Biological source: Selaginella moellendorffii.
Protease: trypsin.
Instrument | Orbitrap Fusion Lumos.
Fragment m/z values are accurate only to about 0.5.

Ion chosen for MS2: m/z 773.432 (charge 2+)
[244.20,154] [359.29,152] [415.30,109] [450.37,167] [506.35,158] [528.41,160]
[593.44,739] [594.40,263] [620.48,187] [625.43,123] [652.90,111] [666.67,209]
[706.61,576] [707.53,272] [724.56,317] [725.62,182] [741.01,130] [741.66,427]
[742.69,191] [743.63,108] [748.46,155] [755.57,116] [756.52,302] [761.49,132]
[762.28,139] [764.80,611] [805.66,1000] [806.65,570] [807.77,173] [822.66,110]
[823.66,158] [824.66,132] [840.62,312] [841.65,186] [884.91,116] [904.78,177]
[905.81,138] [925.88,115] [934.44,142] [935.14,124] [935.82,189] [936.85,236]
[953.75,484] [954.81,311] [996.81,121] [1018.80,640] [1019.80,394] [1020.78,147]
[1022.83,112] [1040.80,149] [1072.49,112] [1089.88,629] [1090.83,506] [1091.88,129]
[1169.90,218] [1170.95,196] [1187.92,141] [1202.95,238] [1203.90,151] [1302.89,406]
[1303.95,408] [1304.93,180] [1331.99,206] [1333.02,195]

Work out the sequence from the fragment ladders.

The precursor's neutral mass is 1544.849 Da, given m/z 773.432 and charge 2+.

We read the y series from the C-terminus, starting from water plus a proton (19.018):
y 359.29: +340.27 = an unresolved gap
y 506.35: +147.06 = F
y 593.44: +87.09 = S
y 706.61: +113.17 = L/I
y 805.66: +99.05 = V
y 904.78: +99.12 = V
y 1018.80: +114.02 = N
y 1089.88: +71.08 = A
y 1202.95: +113.07 = L/I
y 1331.99: +129.04 = E
End of the y ladder to MH+: 213.87 = a gap consistent with D + V, or L/I + T

b series | from N-terminus | start H+ (1.007):
b 528.41: +527.40 = an unresolved gap
b 741.66: +213.25 = a gap consistent with G + R, or N + V
b 840.62: +98.96 = V
b 953.75: +113.13 = L/I
b 1040.80: +87.05 = S
b 1187.92: +147.12 = F
b 1302.89: +114.97 = D
Final b -> MH+ less water: 224.96 = a gap consistent with K/Q + P

These steps get as far as <gap 213.87>ELANVVLSFD<gap 224.96>, leaving the gaps open. L is written for L/I.

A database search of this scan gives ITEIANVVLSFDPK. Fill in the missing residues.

Gap 213.87 -> IT (214.132)
Gap 224.96 -> PK (225.148)
Its calculated mass is 1544.845 Da, and the precursor gives 1544.849.

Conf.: 99%
Peak annotations: 359.29 = y3; 506.35 = y4; 593.44 = y5; 706.61 = y6; 805.66 = y7; 904.78 = y8; 1018.80 = y9; 1089.88 = y10; 1202.95 = y11; 1331.99 = y12; 666.67 = y12^2; 528.41 = b5; 741.66 = b7; 840.62 = b8; 953.75 = b9; 1040.80 = b10; 1187.92 = b11; 1302.89 = b12; 724.56 = b7-17; 822.66 = b8-18; 823.66 = b8-17; 935.82 = b9-18; 936.85 = b9-17; 1022.83 = b10-18; 1169.90 = b11-18; 764.80 = precursor-18^2; 594.40 = y5 iso1; 707.53 = y6 iso1; 725.62 = b7-17 iso1; 742.69 = b7 iso1; 806.65 = y7 iso1; 841.65 = b8 iso1; 954.81 = b9 iso1; 1019.80 = y9 iso1; 1090.83 = y10 iso1; 1170.95 = b11-18 iso1; 1203.90 = y11 iso1; 1303.95 = b12 iso1; 1333.02 = y12 iso1